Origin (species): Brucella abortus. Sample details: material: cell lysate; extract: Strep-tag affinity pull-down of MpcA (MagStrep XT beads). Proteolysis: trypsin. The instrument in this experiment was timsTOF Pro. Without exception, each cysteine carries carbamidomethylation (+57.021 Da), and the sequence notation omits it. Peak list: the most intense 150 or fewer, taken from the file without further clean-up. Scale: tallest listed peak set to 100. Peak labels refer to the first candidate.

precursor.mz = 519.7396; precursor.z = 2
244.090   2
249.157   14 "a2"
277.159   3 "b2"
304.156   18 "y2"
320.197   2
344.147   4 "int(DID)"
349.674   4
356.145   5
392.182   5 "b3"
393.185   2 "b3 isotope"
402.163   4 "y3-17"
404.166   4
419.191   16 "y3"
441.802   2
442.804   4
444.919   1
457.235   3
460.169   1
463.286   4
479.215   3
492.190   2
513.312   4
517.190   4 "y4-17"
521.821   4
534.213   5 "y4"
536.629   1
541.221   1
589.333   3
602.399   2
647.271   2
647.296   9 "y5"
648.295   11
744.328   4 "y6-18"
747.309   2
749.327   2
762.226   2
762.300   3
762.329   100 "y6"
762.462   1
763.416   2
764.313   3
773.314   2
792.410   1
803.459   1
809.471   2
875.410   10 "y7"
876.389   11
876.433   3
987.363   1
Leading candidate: YIDIDDER [99%]
PTMs: none
Chemical formula: C44H67N11O18
Calculated mass: 1037.4666 Da
Bonds covered: 6 of 7
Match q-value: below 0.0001
Neutral mass: 1037.465 Da